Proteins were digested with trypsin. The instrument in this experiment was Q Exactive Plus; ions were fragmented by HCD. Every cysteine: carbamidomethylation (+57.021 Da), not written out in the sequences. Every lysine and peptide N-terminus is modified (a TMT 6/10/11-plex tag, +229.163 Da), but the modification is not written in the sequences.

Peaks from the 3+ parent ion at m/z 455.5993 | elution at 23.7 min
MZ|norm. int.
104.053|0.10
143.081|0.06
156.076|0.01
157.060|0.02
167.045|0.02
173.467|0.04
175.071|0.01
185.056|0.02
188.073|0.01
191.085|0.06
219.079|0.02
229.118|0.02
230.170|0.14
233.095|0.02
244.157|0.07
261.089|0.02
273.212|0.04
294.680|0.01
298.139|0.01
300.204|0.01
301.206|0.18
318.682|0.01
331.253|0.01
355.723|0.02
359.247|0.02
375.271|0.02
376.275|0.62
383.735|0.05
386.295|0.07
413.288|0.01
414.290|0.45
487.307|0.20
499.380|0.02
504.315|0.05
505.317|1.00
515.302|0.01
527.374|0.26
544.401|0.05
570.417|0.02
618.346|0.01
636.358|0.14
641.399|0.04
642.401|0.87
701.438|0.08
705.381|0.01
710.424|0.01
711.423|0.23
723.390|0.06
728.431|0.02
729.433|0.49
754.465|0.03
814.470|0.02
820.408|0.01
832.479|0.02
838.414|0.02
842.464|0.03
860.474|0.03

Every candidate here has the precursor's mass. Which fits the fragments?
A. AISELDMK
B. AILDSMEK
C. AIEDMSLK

B: AILDSMEK. How many b and y ions does each candidate match? 3 for A, 12 for B and 3 for C.

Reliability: confident
Assigned peaks: 104.05 = imm M | 191.09 = internal SM-28 | 219.08 = internal SM | 229.12 = internal LD | 230.17 = cleaved tag | 233.10 = internal ME-28 | 244.16 = y2-18^2+ | 261.09 = internal ME | 273.21 = a1 | 301.21 = b1 | 318.68 = y3^2+ | 359.25 = y1-17 | 376.28 = y1 | 386.30 = a2 | 414.29 = b2 | 487.31 = y2-18 | 499.38 = a3 | 505.32 = y2 | 527.37 = b3 | 618.35 = y3-18 | 636.36 = y3 | 642.40 = b4 | 701.44 = a5 | 705.38 = y4-18 | 711.42 = b5-18 | 723.39 = y4 | 729.43 = b5 | 820.41 = y5-18 | 832.48 = a6 | 838.41 = y5 | 842.46 = b6-18 | 860.47 = b6